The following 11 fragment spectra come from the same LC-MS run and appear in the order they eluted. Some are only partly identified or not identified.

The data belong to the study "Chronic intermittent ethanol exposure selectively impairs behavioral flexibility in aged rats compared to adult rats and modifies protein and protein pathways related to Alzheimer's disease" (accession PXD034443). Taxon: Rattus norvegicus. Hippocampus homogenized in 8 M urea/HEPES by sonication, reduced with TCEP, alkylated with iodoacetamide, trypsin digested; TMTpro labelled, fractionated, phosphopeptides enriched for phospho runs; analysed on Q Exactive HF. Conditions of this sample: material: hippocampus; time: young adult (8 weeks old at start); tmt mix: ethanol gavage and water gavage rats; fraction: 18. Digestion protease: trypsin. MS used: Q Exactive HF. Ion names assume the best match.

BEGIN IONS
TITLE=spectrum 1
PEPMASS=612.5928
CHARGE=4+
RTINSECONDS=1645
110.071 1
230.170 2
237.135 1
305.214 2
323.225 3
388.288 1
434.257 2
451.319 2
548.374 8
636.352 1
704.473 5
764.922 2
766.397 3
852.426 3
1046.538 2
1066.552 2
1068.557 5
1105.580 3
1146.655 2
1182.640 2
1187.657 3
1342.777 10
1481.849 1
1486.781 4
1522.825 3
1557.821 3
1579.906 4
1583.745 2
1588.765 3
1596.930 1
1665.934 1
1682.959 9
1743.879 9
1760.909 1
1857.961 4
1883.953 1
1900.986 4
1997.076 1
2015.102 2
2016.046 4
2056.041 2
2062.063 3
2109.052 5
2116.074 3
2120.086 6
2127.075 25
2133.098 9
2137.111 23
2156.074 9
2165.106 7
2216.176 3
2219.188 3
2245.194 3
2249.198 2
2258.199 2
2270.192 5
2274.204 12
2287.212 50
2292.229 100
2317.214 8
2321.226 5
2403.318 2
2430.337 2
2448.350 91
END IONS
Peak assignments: 451.319 [y1]; 548.374 [y2]; 704.473 [y3]; 1146.655 [y8]; 1342.777 [y10]; 1682.959 [y13]; 434.257 [b1]; 636.352 [b3]; 852.426 [b5]; 1105.580 [b7]; 1486.781 [b11]; 1557.821 [b12]; 1743.879 [b14]; 1481.849 [y11-17]; 1665.934 [y13-17]; 305.214 [whole tag]
Peptide matches:
- [+304.2071]-ETTESPRPVGQAADRPK[+304.2071] (prob. 0.90)
Formula: C92[13C]14H177N27[15N]4O34
Calculated mass: 2446.3425 Da
Explained intensity: 13%
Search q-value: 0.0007
Protein: Reticulon-1 (Rtn1, Q64548)

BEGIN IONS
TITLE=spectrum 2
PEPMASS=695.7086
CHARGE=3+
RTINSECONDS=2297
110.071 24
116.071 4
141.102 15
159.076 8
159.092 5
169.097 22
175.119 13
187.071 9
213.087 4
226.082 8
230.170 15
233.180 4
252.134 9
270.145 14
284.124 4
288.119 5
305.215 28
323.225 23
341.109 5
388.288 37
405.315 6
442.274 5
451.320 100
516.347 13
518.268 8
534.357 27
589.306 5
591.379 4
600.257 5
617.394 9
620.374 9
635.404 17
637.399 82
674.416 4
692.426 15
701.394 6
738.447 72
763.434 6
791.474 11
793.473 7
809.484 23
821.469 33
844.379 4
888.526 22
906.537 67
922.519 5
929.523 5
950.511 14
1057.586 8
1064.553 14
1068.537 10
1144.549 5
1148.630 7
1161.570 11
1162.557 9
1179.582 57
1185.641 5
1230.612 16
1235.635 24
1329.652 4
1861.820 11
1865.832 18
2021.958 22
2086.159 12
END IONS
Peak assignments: 451.320 [y1]; 637.399 [y2]; 738.447 [y3]; 809.484 [y4]; 906.537 [y5]; 534.357 [b2]; 635.404 [b3]; 692.426 [b4]; 821.469 [b5]; 950.511 [b6]; 1064.553 [b7]; 1179.582 [b8]; 620.374 [y2-17]; 791.474 [y4-18]; 888.526 [y5-18]; 516.347 [b2-18]; 617.394 [b3-18]; 674.416 [b4-18]; 1161.570 [b8-18]; 1162.557 [b8-17]; 1329.652 [b10-18]; 405.315 [a1]; 793.473 [a5]; 922.519 [a6]; 141.102 [int. PA-28]; 159.076 [int. TG]; 169.097 [int. PA]; 187.071 [int. GE]; 213.087 [int. DP]; 252.134 [int. PAT-18]; 270.145 [int. PAT]; 284.124 [int. DPA]; 288.119 [int. TGE]; 159.092 [W immonium]; 305.215 [whole tag]
Peptide matches:
- K[+304.2071]TTGEENDPATWK[+304.2071] (prob. 0.65)
- [+304.2071]-KTTGEENDPATWK[+304.2071] (prob. 0.30)
Protein: Dynamin-1-like protein (Dnm1l, O35303)

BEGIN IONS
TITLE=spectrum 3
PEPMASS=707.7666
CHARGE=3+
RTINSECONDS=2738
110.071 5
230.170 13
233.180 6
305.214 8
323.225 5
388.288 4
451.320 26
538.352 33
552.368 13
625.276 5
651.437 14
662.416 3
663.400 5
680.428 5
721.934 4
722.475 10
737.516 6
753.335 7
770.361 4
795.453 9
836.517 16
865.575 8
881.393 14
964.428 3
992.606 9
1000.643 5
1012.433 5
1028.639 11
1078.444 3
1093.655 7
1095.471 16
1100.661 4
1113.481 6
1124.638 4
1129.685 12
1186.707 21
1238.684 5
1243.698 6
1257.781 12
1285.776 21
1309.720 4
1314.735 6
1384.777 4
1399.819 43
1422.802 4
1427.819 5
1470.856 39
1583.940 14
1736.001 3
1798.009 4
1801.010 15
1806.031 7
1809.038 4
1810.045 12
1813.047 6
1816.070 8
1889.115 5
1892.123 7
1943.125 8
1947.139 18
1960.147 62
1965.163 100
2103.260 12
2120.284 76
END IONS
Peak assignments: 451.320 [y1]; 538.352 [y2]; 651.437 [y3]; 722.475 [y4]; 836.517 [y5]; 992.606 [y7]; 1093.655 [y8]; 1384.777 [y10]; 737.516 [b1]; 865.575 [b2]; 1028.639 [b3]; 1129.685 [b4]; 1186.707 [b5]; 1285.776 [b6]; 1399.819 [b7]; 1470.856 [b8]; 1583.940 [b9]; 1000.643 [a3]; 1257.781 [a6]; 305.214 [whole tag]
Peptide matches:
- [+304.2071]-K[+304.2071]QYTGVNAISK[+304.2071] (prob. 0.99)
Formula: C77[13C]21H164N18[15N]6O26
Calculated mass: 2120.2775 Da
Explained intensity: 38%
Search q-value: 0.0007
Protein: Actin-related protein 3 (Actr3, Q4V7C7)

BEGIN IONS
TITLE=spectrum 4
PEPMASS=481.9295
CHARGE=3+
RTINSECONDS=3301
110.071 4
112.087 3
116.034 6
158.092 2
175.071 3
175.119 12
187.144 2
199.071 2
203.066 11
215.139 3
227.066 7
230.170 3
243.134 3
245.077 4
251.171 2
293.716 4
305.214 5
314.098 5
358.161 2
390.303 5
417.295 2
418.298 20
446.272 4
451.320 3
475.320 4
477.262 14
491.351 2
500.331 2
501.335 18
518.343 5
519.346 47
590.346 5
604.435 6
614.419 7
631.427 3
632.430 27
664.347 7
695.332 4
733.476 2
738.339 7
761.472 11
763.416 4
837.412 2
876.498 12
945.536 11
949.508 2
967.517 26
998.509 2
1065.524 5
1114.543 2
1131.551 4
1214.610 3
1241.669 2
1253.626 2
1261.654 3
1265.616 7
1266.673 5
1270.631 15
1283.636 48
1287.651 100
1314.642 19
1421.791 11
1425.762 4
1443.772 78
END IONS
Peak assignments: 175.119 [y1]; 446.272 [y4]; 967.517 [y9]; 477.262 [b2]; 590.346 [b3]; 998.509 [b7]; 158.092 [y1-17]; 738.339 [y7-17]; 837.412 [y8-17]; 949.508 [y9-18]; 1065.524 [y10-17]; 1443.772 [precursor]; 112.087 [R-17 immonium]; 305.214 [whole tag]
Peptide matches:
- [+304.2071]-GDLVSAEIASR with a sodium ion in place of a proton (+21.982 Da) (unlocalised) (prob. 0.30)
- other (prob. 0.70)

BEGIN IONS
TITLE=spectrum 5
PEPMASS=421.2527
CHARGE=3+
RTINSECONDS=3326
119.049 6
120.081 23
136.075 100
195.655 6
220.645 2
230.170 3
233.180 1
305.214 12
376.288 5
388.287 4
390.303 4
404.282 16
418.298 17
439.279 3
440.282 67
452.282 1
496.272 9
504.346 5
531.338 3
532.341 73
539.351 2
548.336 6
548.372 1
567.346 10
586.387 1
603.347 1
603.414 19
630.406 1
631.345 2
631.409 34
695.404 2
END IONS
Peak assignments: -
Peptide matches: unassigned

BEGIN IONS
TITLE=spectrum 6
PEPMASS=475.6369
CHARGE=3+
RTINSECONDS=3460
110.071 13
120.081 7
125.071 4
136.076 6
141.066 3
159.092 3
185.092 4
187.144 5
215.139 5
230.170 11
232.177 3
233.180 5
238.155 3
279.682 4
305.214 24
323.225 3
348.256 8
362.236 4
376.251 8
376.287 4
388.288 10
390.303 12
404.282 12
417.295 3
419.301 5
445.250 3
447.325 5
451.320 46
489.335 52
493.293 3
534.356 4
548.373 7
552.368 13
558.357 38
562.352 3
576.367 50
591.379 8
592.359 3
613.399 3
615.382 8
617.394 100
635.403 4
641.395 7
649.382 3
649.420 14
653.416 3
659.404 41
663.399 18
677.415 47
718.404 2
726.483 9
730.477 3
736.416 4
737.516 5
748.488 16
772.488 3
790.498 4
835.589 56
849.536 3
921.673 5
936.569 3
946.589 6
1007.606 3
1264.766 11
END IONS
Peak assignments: 451.320 [y1]; 552.368 [y2]; 635.403 [y3]; 748.488 [y4]; 849.536 [y5]; 936.569 [y6]; 1007.606 [y7]; 489.335 [b2]; 576.367 [b3]; 677.415 [b4]; 790.498 [b5]; 534.356 [y2-18]; 617.394 [y3-18]; 730.477 [y4-18]; 558.357 [b3-18]; 659.404 [b4-18]; 772.488 [b5-18]; 390.303 [a1]; 548.373 [a3]; 649.420 [a4]; 185.092 [int. T[-18.0106]T]; 187.144 [int. TL-28]; 215.139 [int. TL]; 305.214 [whole tag]
Peptide matches:
- [+304.2071]-LASTLT[-18.0106]TK[+304.2071] (prob. 0.85)
- other (prob. 0.15)
Formula: C52[13C]14H115N11[15N]4O18
Calculated mass: 1423.8896 Da
Explained intensity: 64%
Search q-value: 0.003
Protein: Cytochrome b-c1 complex subunit 2, mitochondrial (Uqcrc2, P32551)

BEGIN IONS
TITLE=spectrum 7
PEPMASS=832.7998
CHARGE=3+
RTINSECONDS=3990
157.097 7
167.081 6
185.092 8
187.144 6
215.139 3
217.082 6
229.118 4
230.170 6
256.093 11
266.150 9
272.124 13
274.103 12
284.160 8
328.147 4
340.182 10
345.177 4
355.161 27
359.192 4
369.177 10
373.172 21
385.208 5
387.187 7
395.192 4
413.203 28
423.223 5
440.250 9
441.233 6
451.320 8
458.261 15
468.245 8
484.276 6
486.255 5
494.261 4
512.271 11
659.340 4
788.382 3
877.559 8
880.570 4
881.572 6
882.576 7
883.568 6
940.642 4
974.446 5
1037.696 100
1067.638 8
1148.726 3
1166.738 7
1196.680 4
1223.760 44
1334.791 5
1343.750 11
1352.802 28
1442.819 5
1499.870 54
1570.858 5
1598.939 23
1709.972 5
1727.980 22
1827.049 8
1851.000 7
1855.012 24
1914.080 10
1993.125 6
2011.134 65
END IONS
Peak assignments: 451.320 [y1]; 940.642 [y3]; 1037.696 [y4]; 1166.738 [y5]; 1223.760 [y6]; 1352.802 [y7]; 1499.870 [y8]; 1598.939 [y9]; 1727.980 [y10]; 1827.049 [y11]; 1914.080 [y12]; 2011.134 [y13]; 157.097 [b2]; 272.124 [b3]; 373.172 [b4]; 486.255 [b5]; 1148.726 [y5-18]; 1334.791 [y7-18]; 1709.972 [y10-18]; 1993.125 [y13-18]; 355.161 [b4-18]; 468.245 [b5-18]; 345.177 [a4]; 458.261 [a5]; 167.081 [int. PS-18]; 185.092 [int. PS]; 187.144 [int. TI-28]; 215.139 [int. TI]; 217.082 [int. DT]; 229.118 [int. VE]; 256.093 [int. GDT-18]; 266.150 [int. PSV-18]; 274.103 [int. GDT]; 284.160 [int. PSV]; 387.187 [int. GDTI]; 413.203 [int. PSVE]; 512.271 [int. PSVEV]; 659.340 [int. PSVEVF]
Peptide matches:
- VGDTIPSVEVFEGEPGK[+304.2071]K[+304.2071] (prob. 0.99)
Formula: C100[13C]14H184N22[15N]4O35
Calculated mass: 2495.3769 Da
Explained intensity: 78%
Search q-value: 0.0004
Protein: Peroxiredoxin-5, mitochondrial (Prdx5, Q9R063)

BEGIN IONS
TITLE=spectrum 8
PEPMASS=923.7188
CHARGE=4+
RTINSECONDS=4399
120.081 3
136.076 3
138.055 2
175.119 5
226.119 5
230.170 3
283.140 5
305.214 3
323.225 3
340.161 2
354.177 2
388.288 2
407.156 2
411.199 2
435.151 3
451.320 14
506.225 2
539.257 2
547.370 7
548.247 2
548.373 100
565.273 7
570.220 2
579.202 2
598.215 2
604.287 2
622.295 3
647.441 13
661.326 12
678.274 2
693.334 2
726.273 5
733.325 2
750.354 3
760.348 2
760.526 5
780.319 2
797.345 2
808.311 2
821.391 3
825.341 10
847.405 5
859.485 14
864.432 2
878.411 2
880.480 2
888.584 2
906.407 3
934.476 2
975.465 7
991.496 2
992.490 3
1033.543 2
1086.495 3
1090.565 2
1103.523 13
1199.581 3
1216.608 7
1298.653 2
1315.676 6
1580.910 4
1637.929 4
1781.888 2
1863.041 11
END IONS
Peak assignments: 451.320 [y1]; 548.373 [y2]; 647.441 [y3]; 760.526 [y4]; 888.584 [y5]; 1580.910 [y12]; 1637.929 [y13]; 1863.041 [y15]; 435.151 [b4]; 598.215 [b5]; 726.273 [b6]; 825.341 [b7]; 808.311 [b7-17]; 906.407 [b8-18]; 407.156 [a4]; 570.220 [a5]; 797.345 [a7]; 226.119 [int. QP]; 283.140 [int. PQG]; 340.161 [int. QGPG]; 354.177 [int. QPQ]; 411.199 [int. QPQG]; 506.225 [int. DYQV]; 565.273 [int. PQGPGQ]; 120.081 [F immonium]; 136.076 [Y immonium]; 305.214 [whole tag]
Peptide matches:
- FGDDYQVVTTSSSGSGLQPQGPGQGPQQQLVPK[+304.2071] (prob. 0.90)
Formula: C154[13C]7H252N42[15N]2O55
Calculated mass: 3690.8450 Da
Explained intensity: 61%
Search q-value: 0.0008
Protein: G protein-activated inward rectifier potassium channel 1 (Kcnj3, P63251)

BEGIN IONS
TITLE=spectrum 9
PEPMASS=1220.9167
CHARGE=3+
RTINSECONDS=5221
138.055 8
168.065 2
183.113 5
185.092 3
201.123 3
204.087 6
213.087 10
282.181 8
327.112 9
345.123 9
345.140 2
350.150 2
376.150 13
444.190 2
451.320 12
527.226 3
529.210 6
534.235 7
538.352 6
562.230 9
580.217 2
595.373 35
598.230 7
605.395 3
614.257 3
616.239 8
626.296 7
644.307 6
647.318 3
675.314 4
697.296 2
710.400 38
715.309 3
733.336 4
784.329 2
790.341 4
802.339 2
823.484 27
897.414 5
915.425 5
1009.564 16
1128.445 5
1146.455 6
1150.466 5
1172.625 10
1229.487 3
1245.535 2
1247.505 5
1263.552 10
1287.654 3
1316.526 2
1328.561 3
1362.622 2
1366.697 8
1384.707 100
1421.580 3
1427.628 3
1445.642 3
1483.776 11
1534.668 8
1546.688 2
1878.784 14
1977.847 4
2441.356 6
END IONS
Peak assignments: 451.320 [y1]; 538.352 [y2]; 595.373 [y3]; 710.400 [y4]; 823.484 [y5]; 1009.564 [y6]; 1172.625 [y7]; 1287.654 [y8]; 1384.707 [y9]; 1483.776 [y10]; 201.123 [b2]; 644.307 [b6]; 915.425 [b9]; 1445.642 [b14]; 1546.688 [b15]; 1366.697 [y9-18]; 183.113 [b2-18]; 282.181 [b3-18]; 626.296 [b6-18]; 897.414 [b9-18]; 1328.561 [b13-18]; 1427.628 [b14-18]; 185.092 [int. PS]; 213.087 [int. PD]; 327.112 [int. PSC[+57.0215]-18]; 345.123 [int. PSC[+57.0215]]; 345.140 [int. TEN]; 350.150 [int. YW]; 376.150 [int. PDY]; 444.190 [int. VPSC[+57.0215]]; 529.210 [int. PSC[+57.0215]PS]; 562.230 [int. PDYW]; 616.239 [int. PSC[+57.0215]PSS]; 675.314 [int. PDYWI]; 790.341 [int. PDYWID]
Peptide matches:
- VTVPSC[+57.0215]PSSPC[+57.0215]SSVTSSTENLVPDYWIDGSK[+304.2071] (prob. 0.99)
Formula: C151[13C]7H247N37[15N]2O56S2
Calculated mass: 3659.7296 Da
Explained intensity: 75%
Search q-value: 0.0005

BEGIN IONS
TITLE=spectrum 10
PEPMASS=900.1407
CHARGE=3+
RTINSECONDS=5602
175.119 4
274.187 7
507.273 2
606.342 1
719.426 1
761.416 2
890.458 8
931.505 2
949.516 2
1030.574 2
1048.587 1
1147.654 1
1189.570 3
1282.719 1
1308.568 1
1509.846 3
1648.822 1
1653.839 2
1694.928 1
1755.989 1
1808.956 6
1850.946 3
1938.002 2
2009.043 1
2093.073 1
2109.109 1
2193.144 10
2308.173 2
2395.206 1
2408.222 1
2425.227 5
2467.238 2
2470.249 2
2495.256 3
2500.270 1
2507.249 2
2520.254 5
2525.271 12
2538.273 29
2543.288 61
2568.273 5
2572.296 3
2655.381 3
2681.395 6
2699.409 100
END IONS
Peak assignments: -
Peptide matches: no peptide assigned

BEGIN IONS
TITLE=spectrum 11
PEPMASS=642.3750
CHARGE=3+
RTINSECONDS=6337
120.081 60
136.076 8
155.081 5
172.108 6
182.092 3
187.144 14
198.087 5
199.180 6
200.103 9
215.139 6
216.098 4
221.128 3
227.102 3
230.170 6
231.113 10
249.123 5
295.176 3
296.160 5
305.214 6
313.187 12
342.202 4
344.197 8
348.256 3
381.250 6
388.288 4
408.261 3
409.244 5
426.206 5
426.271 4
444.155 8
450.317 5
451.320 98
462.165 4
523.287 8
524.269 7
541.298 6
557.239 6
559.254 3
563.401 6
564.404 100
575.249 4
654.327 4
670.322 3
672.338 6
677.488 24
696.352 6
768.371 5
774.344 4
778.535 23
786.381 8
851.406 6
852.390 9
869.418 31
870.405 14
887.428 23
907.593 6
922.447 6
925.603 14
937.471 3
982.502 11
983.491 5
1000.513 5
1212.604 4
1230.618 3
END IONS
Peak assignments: 451.320 [y1]; 564.404 [y2]; 677.488 [y3]; 778.535 [y4]; 925.603 [y5]; 200.103 [b2]; 313.187 [b3]; 426.271 [b4]; 541.298 [b5]; 672.338 [b6]; 786.381 [b7]; 887.428 [b8]; 1000.513 [b9]; 907.593 [y5-18]; 182.092 [b2-18]; 295.176 [b3-18]; 296.160 [b3-17]; 408.261 [b4-18]; 409.244 [b4-17]; 523.287 [b5-18]; 524.269 [b5-17]; 654.327 [b6-18]; 768.371 [b7-18]; 869.418 [b8-18]; 870.405 [b8-17]; 982.502 [b9-18]; 983.491 [b9-17]; 1230.618 [b11-18]; 172.108 [a2]; 187.144 [int. TL-28]; 198.087 [int. NT-18]; 215.139 [int. TL]; 216.098 [int. NT]; 221.128 [int. FT-28]; 231.113 [int. FT-18]; 249.123 [int. FT]; 342.202 [int. LID]; 462.165 [int. DMNT]; 120.081 [F immonium]; 305.214 [whole tag]
Peptide matches:
- QALIDMNTLFTLLK[+304.2071] (prob. 0.99)
Formula: C82[13C]7H150N18[15N]2O24S
Calculated mass: 1924.1028 Da
Explained intensity: 82%
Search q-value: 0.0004
Protein: Iron-sulfur clusters transporter ABCB7, mitochondrial (Abcb7, Q704E8)